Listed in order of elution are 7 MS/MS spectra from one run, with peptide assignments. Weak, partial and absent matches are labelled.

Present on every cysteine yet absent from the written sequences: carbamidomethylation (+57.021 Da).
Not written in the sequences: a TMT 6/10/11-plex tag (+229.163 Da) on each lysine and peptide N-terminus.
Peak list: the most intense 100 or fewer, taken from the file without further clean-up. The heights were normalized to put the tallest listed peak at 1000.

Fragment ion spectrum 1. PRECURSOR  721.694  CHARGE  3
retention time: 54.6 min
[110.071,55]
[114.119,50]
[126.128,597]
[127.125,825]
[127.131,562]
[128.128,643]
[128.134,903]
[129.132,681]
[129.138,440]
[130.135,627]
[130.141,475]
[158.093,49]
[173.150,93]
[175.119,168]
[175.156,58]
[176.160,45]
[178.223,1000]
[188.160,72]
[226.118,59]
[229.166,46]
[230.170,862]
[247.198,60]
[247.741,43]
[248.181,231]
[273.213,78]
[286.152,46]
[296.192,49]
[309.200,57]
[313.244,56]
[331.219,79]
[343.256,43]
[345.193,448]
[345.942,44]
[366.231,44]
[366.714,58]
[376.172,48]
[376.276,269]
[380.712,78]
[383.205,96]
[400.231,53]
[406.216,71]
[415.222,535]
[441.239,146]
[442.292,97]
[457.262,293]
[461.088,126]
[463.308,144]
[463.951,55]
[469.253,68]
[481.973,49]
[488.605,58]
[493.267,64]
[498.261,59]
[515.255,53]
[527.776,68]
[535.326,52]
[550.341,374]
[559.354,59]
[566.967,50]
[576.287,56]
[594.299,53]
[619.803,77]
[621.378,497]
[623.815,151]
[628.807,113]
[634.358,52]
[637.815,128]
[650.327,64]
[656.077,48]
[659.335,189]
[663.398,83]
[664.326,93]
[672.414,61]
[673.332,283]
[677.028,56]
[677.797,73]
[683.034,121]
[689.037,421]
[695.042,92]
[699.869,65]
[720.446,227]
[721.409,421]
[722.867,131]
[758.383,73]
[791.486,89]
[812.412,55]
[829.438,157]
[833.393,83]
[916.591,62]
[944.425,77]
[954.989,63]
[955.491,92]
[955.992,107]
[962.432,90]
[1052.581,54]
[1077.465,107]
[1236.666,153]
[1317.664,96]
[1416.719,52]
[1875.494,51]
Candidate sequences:
- TSRDAS(+79.97)PSSSSAVASSK: very high, 99%
Modified residues: phosphorylation on S6
Molecular formula: C79[13C]8H150N23[15N]2O36P
Monoisotopic mass: 2162.0622 Da
Share of listed intensity explained: 60%
Bonds covered: 10 of 16
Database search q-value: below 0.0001
Organism: Mus musculus
Order not shown by the fragments: S2-D4, P7-S8, A12-V13
Marked peaks:
mz,ion
126.128,tag reporter
127.125,tag reporter
127.131,tag reporter
128.128,tag reporter
128.134,tag reporter
129.132,tag reporter
129.138,tag reporter
130.135,tag reporter
130.141,tag reporter
230.170,intact tag
331.219,b1
345.193,b4(2+)
376.276,y1
380.712,b5(2+)
415.222,b6-H3PO4(2+)
463.308,y2
550.341,y3
594.299,b10-H3PO4(2+)
621.378,y4
637.815,b11-H3PO4(2+)
673.332,b12-H3PO4(2+)
677.797,b11-H2O(2+)
689.037,precursor-H3PO4(3+)
758.383,b14-H3PO4(2+)
791.486,y6
829.438,b6-H3PO4
1052.581,y9
1236.666,y11

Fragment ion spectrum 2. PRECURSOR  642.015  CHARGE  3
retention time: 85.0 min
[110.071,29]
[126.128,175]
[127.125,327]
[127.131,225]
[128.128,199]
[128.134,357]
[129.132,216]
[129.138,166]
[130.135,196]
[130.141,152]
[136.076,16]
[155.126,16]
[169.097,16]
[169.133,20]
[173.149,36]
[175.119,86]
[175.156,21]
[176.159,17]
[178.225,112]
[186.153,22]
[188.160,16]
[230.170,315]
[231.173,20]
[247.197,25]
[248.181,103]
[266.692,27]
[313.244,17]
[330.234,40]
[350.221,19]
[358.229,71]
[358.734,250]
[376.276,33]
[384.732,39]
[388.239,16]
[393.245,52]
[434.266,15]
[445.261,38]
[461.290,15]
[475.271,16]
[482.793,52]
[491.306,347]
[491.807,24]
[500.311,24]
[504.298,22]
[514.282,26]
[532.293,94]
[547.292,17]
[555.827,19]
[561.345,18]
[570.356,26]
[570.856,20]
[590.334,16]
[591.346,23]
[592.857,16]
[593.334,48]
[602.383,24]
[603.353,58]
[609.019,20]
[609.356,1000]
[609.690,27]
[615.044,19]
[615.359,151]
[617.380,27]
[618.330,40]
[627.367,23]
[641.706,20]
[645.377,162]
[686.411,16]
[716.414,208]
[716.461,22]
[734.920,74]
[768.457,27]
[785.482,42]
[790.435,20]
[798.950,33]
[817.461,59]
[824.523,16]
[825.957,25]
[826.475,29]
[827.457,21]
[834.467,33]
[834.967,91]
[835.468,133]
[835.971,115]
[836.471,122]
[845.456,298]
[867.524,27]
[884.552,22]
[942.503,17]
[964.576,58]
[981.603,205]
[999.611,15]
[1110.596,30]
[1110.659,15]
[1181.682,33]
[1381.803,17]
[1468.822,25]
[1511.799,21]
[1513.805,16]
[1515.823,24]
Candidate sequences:
- QSSLAEPVS(+79.97)PSKR: very high, 99%
Modified residues: phosphorylation on S9
Molecular formula: C74[13C]8H141N20[15N]2O28P
Monoisotopic mass: 1923.0232 Da
Share of listed intensity explained: 75%
Bonds covered: 10 of 12
Organism: Mus musculus
Order not shown by the fragments: V8-S9, P10-S11
Marked peaks:
mz,ion
126.128,tag reporter
127.125,tag reporter
127.131,tag reporter
128.128,tag reporter
128.134,tag reporter
129.132,tag reporter
129.138,tag reporter
130.135,tag reporter
130.141,tag reporter
175.119,y1
230.170,intact tag
231.173,intact tag M+1
266.692,y2(2+)
330.234,a1
350.221,y4-NH3(2+)
358.229,b1
358.734,y4(2+)
393.245,y5-H3PO4(2+)
445.261,b2
491.306,y7-H3PO4(2+)
491.807,y7-H3PO4(2+) M+1
504.298,a3
514.282,b3-H2O
532.293,b3
555.827,y8-H3PO4(2+)
591.346,y9-H3PO4(2+)
602.383,y3-NH3
609.356,precursor-H3PO4(3+)
609.690,precursor-H3PO4(3+) M+1
617.380,a4
627.367,b4-H2O
645.377,b4
716.414,b5
716.461,y4
734.920,y12-H3PO4(2+)
785.482,y5-H3PO4
817.461,a6
826.475,b12-H3PO4(2+)
845.456,b6
884.552,y6-H3PO4
942.503,b7
981.603,y7-H3PO4
1110.596,b9-H3PO4
1181.682,y9-H3PO4
1381.803,y11-H3PO4
1468.822,y12-H3PO4

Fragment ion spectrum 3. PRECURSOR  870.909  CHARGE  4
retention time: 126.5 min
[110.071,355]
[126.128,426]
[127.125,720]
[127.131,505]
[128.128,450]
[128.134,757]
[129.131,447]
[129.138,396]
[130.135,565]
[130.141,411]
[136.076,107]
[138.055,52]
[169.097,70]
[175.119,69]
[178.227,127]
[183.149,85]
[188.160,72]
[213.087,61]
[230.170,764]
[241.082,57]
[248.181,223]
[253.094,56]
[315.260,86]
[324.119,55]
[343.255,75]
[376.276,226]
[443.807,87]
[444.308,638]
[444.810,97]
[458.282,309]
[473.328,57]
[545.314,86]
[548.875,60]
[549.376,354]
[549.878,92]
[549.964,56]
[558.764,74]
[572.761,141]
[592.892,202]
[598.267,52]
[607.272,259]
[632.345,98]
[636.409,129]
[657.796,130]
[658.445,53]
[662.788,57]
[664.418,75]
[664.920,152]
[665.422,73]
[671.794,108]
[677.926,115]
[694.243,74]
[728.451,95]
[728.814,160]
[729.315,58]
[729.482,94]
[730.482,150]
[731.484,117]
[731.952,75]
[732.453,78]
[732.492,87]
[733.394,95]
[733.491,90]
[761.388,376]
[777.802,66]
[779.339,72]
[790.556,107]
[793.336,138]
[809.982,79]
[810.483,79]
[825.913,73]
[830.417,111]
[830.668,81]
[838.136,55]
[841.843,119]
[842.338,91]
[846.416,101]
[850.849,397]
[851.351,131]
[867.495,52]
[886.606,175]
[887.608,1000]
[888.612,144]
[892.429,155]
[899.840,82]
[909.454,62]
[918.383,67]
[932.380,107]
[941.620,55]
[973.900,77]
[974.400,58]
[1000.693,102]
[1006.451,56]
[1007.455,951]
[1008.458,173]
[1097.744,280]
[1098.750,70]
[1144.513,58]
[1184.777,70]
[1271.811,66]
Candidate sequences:
- LDSSEMDHS(+79.97)ENEDYTM(+15.99)SSPLPGKK: very high, 99%
Modified residues: phosphorylation on S9 and oxidation on M16
Molecular formula: C135[13C]12H234N32[15N]3O55PS2
Monoisotopic mass: 3479.6082 Da
Share of listed intensity explained: 77%
Bonds covered: 17 of 23
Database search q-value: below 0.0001
Organism: Mus musculus
Order not shown by the fragments: S9-N11, E12-D13, Y14-M16, G22-K23
Marked peaks:
mz,ion
110.071,imm H
126.128,tag reporter
127.125,tag reporter
127.131,tag reporter
128.128,tag reporter
128.134,tag reporter
129.131,tag reporter
129.138,tag reporter
130.135,tag reporter
130.141,tag reporter
136.076,imm Y
230.170,intact tag
253.094,int DH
315.260,a1
343.255,b1
376.276,y1
444.308,y4(2+)
444.810,y4(2+) M+1
458.282,b2
545.314,b3
549.376,y6(2+)
549.878,y6(2+) M+1
572.761,b8(2+)
592.892,y7(2+)
607.272,b9-H3PO4(2+)
632.345,b4
636.409,y8(2+)
671.794,b10-H3PO4(2+)
728.814,b11-H3PO4(2+)
729.315,b11-H3PO4(2+) M+1
733.394,a5
761.388,b5
777.802,b11(2+)
790.556,y3
793.336,b12-H3PO4(2+)
846.416,precursor-H3PO4(4+)
850.849,b13-H3PO4(2+)
851.351,b13-H3PO4(2+) M+1
887.608,y4
888.612,y4 M+1
892.429,b6
899.840,b13(2+)
932.380,b14-H3PO4(2+)
1000.693,y5
1007.455,b7
1008.458,b7 M+1
1097.744,y6
1098.750,y6 M+1
1144.513,b8
1184.777,y7
1271.811,y8

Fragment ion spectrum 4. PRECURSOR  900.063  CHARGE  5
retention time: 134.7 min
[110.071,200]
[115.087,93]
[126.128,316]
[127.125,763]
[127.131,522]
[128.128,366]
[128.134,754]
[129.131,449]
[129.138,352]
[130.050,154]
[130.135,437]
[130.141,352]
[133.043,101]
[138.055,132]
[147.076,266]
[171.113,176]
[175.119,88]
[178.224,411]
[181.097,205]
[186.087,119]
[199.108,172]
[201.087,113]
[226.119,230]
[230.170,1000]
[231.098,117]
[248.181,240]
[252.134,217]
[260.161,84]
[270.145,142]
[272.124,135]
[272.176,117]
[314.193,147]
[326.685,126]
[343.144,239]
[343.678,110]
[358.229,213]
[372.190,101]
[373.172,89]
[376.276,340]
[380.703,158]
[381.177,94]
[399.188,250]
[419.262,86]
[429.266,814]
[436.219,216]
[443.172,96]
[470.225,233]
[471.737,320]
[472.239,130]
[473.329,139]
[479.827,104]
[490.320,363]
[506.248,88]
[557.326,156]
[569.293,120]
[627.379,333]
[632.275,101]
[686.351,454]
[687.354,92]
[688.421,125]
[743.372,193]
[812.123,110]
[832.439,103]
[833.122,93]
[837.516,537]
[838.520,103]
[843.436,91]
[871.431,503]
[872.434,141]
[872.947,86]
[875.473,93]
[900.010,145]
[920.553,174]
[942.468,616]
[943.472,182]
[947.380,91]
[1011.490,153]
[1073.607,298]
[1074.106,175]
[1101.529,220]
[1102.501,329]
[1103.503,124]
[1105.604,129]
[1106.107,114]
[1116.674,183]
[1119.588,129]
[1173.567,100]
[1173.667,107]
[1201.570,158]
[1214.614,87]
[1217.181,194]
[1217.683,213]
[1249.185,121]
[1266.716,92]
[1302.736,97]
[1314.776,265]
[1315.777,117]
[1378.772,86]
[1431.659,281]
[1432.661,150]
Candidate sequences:
- QAPCGQACVTEPTAEAVSSIGENSSKPTPVM(+15.99)PIHNK: high, 90%
Modified residues: oxidation on M31
Molecular formula: C182[13C]12H318N49[15N]3O63S3
Monoisotopic mass: 4495.2754 Da
Share of listed intensity explained: 71%
Bonds covered: 16 of 35
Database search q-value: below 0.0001
Organism: Mus musculus
Order not shown by the fragments: P3-C4, T10-E11, P12-V17, S18-I20, G21-K26, P27-M31, P32-I33
Marked peaks:
mz,ion
110.071,imm H
126.128,tag reporter
127.125,tag reporter
127.131,tag reporter
128.128,tag reporter
128.134,tag reporter
129.131,tag reporter
129.138,tag reporter
130.135,tag reporter
130.141,tag reporter
133.043,imm C(cam)
230.170,intact tag
252.134,int PTA-H2O
270.145,int PTA
272.124,int AEA
314.193,y3(2+)
358.229,b1
373.172,int TAEA
376.276,y1
399.188,int EPTA
419.262,y5(2+)
429.266,b2
443.172,int PCGQ
470.225,int PTAEA
490.320,y2
569.293,int PTAEAV
627.379,y3
686.351,b4
687.354,b4 M+1
743.372,b5
833.122,y19(3+)
837.516,y5
838.520,y5 M+1
843.436,a6
871.431,b6
872.434,b6 M+1
920.553,y6-CH4SO
942.468,b7
943.472,b7 M+1
1073.607,y16-CH4SO(2+)
1074.106,y16-CH4SO(2+) M+1
1102.501,b8
1103.503,b8 M+1
1105.604,y16(2+)
1106.107,y16(2+) M+1
1116.674,y8-CH4SO
1173.567,a9
1201.570,b9
1217.181,y19-CH4SO(2+)
1217.683,y19-CH4SO(2+) M+1
1249.185,y19(2+)
1314.776,y10-CH4SO
1315.777,y10-CH4SO M+1
1378.772,y10
1431.659,b11
1432.661,b11 M+1

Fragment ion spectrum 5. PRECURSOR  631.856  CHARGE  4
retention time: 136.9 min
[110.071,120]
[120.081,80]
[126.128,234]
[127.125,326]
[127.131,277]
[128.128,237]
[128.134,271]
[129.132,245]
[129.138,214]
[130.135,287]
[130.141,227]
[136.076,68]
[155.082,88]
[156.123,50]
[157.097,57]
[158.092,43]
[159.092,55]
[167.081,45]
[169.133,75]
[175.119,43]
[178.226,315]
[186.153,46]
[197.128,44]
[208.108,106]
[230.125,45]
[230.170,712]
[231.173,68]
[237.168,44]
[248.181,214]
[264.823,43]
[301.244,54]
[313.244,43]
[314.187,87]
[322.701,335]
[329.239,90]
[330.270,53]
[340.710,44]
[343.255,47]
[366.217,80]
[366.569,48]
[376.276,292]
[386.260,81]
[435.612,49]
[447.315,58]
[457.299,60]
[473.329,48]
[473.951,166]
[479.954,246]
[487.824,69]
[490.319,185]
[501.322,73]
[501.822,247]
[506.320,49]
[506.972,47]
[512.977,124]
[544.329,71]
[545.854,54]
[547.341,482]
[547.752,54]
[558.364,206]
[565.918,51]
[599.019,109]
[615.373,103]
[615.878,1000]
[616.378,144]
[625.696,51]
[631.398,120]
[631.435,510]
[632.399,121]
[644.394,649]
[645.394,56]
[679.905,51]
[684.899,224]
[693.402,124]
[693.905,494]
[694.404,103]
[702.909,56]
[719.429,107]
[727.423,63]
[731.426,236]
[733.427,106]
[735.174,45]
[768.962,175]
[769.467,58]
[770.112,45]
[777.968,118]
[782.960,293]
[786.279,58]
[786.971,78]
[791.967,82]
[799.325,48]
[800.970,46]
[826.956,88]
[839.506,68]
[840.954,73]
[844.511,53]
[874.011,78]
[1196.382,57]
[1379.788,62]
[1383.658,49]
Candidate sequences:
- VGASTKLDSS(+79.97)PVLSPGNK: moderate, 80%
- VGASTKLDS(+79.97)SPVLSPGNK: very low, 15%
Organism: Mus musculus
Marked peaks, taking the likeliest candidate:
mz,ion
126.128,tag reporter
127.125,tag reporter
127.131,tag reporter
128.128,tag reporter
128.134,tag reporter
129.132,tag reporter
129.138,tag reporter
130.135,tag reporter
130.141,tag reporter
155.082,int PG
169.133,int PV-CO
197.128,int PV
230.170,intact tag
231.173,intact tag M+1
301.244,a1
314.187,y4-NH3(2+)
322.701,y4(2+)
329.239,b1
366.217,y5(2+)
376.276,y1
386.260,b2
457.299,b3
490.319,y2
501.822,b6(2+)
544.329,b4
547.341,y3
558.364,b7(2+)
615.878,b8(2+)
616.378,b8(2+) M+1
644.394,y4
645.394,y4 M+1
693.905,b10-H3PO4(2+)
694.404,b10-H3PO4(2+) M+1
731.426,y5
791.967,b12-H3PO4(2+)
840.954,b12(2+)
844.511,y6

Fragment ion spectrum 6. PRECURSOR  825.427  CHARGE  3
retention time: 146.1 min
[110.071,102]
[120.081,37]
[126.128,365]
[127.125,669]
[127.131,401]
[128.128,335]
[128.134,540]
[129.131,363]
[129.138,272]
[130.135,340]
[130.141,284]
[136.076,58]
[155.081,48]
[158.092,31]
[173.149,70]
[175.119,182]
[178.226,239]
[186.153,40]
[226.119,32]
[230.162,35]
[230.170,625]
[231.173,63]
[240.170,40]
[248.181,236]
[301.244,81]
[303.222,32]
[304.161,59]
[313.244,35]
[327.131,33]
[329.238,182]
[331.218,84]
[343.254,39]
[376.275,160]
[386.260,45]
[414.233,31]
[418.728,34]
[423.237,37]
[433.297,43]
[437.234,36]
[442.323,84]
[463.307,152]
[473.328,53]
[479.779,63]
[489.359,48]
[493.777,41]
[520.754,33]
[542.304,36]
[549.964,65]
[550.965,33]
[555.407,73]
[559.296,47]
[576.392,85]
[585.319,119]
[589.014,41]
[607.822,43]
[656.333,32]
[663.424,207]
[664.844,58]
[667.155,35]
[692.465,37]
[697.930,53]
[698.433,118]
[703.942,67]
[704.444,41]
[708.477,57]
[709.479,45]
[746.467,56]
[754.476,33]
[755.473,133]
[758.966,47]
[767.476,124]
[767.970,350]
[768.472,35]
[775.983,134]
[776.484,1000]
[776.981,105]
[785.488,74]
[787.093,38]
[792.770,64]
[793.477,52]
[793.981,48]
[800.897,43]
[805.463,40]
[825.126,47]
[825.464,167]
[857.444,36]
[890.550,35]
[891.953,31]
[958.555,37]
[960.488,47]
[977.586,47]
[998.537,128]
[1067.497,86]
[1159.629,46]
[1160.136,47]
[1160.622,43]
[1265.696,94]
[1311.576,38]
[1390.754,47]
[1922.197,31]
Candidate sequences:
- TSSRET(+79.97)IPMNASNLSLSK: moderate, 65%
- TS(+79.97)SRETIPMNASNLSLSK: very low, 15%
- TSS(+79.97)RETIPMNASNLSLSK: very low, 15%
Organism: Mus musculus
Marked peaks, taking the likeliest candidate:
mz,ion
126.128,tag reporter
127.125,tag reporter
127.131,tag reporter
128.128,tag reporter
128.134,tag reporter
129.131,tag reporter
129.138,tag reporter
130.135,tag reporter
130.141,tag reporter
230.170,intact tag
231.173,intact tag M+1
303.222,a1
331.218,b1
376.275,y1
437.234,b6-H3PO4(2+)
463.307,y2
493.777,b7-H3PO4(2+)
542.304,b8-H3PO4(2+)
576.392,y3
607.822,b9-H3PO4(2+)
663.424,y4
664.844,b10-H3PO4(2+)
792.770,precursor-H3PO4(3+)
800.897,b13-H3PO4(2+)
857.444,b14-H3PO4(2+)
890.550,y6
977.586,y7
1067.497,b7-NH3
1390.754,y11

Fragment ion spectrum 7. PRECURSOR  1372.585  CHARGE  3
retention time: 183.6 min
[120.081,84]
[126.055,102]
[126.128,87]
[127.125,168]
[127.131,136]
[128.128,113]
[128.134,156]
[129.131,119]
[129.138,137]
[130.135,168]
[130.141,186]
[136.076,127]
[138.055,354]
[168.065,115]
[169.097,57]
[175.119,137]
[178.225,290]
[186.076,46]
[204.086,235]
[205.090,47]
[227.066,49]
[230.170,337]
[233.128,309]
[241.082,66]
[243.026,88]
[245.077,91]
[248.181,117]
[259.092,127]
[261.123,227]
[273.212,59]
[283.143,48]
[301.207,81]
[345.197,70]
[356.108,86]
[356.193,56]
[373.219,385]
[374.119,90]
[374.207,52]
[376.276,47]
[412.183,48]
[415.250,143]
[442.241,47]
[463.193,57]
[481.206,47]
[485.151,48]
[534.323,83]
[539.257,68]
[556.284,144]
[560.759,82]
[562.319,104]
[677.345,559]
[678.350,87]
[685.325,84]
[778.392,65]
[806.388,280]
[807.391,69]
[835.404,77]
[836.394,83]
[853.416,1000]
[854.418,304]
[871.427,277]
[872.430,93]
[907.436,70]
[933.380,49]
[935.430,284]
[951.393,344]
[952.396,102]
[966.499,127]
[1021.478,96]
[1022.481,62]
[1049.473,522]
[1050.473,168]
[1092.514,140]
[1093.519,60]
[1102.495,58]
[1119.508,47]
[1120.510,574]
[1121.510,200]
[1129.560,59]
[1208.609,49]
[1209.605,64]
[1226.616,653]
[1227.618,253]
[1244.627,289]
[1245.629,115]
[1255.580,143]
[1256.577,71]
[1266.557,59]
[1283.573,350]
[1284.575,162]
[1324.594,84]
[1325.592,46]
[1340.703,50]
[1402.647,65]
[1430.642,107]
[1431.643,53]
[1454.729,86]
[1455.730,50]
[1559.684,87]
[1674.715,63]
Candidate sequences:
- ANFDEENAYFEDEEEDSSNVDLPYIPAENS(+79.97)PTR: very high, 99%
Modified residues: phosphorylation on S30
Molecular formula: C171[13C]4H253N41[15N]O71P
Monoisotopic mass: 4114.7320 Da
Share of listed intensity explained: 80%
Bonds covered: 16 of 32
Organism: Mus musculus
Order not shown by the fragments: E13-L22, P23-I25, P26-S30, P31-T32
Marked peaks:
mz,ion
120.081,imm F
126.128,tag reporter
127.125,tag reporter
127.131,tag reporter
128.128,tag reporter
128.134,tag reporter
129.131,tag reporter
129.138,tag reporter
130.135,tag reporter
130.141,tag reporter
136.076,imm Y
169.097,int PA
175.119,y1
227.066,int DE-H2O
230.170,intact tag
233.128,int PY-CO
241.082,int EE-H2O
245.077,int DE
259.092,int EE
261.123,int PY
273.212,a1
301.207,b1
356.108,int DEE-H2O
356.193,y3-NH3
373.219,y3
374.119,int DEE
374.207,int LPY
412.183,int PAEN
415.250,b2
442.241,y4-H3PO4
534.323,a3
556.284,y5-H3PO4
562.319,b3
677.345,b4
678.350,b4 M+1
685.325,y6-H3PO4
778.392,a5
806.388,b5
807.391,b5 M+1
853.416,y8-H3PO4
854.418,y8-H3PO4 M+1
907.436,a6
933.380,y8-H2O
935.430,b6
951.393,y8
952.396,y8 M+1
966.499,y9-H3PO4
1021.478,a7
1022.481,a7 M+1
1049.473,b7
1050.473,b7 M+1
1092.514,a8
1093.519,a8 M+1
1102.495,b8-H2O
1120.510,b8
1121.510,b8 M+1
1129.560,y10-H3PO4
1226.616,y11-H3PO4
1227.618,y11-H3PO4 M+1
1255.580,a9
1256.577,a9 M+1
1266.557,b9-NH3
1283.573,b9
1284.575,b9 M+1
1324.594,y11
1325.592,y11 M+1
1402.647,a10
1430.642,b10
1431.643,b10 M+1
1454.729,y13-H3PO4
1455.730,y13-H3PO4 M+1
1559.684,b11
1674.715,b12

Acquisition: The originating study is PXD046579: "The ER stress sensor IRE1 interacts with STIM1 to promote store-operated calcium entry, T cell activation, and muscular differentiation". The specimen is from Mus musculus. Phosphoproteomic comparison of IRE1 knockout mouse embryonic fibroblasts with knockout cells re-expressing HA-tagged IRE1, grown in 25 mM glucose medium. Biological replicates of both genotypes were TMT-labelled, pooled and analysed in a single multiplexed run after phosphopeptide enrichment. Experimental condition: strain: mouse embryonic fibroblasts; material: cells; medium: 25 mM glucose medium; extract: Fe-NTA phosphopeptide enrichment; mixed genotypes: IRE1 knockout and IRE1 knockout with IRE1-HA re-expression. Digestion of the proteins employed trypsin. Which instrument and fragmentation? Orbitrap Fusion Lumos and HCD.